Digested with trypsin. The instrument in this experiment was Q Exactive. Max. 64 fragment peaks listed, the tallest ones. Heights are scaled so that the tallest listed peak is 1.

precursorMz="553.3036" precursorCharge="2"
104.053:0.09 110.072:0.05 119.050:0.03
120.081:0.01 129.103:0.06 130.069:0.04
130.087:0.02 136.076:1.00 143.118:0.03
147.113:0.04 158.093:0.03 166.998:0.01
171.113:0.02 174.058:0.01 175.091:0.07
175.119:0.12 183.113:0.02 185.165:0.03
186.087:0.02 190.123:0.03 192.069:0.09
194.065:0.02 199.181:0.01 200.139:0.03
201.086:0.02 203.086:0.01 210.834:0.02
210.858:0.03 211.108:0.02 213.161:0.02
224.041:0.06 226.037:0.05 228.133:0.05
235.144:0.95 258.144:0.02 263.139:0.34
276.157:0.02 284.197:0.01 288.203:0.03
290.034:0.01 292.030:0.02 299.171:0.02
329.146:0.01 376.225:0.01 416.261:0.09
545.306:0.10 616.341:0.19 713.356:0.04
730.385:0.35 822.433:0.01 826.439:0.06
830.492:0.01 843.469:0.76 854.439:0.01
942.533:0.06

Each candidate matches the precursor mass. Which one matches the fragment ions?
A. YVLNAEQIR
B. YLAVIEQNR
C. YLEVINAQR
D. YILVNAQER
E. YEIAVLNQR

Which one? A, YVLNAEQIR.

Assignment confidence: confident, 99%
Ion assignments: Y immonium (136.076); a_2 (235.144); y_7 (843.469); y_6 (730.385); b_2 (263.139); y_5 (616.341); y_1 (175.119); y_4 (545.306); y_3 (416.261); y_7-NH3 (826.439); y_8 (942.533); LN internal (228.133); y_6-NH3 (713.356); y_2 (288.203); LN-CO internal (200.139); y_1-NH3 (158.093); VL-CO internal (185.165); VL internal (213.161); AE internal (201.086); NA internal (186.087); LNA internal (299.171); b_3 (376.225); AEQ internal (329.146)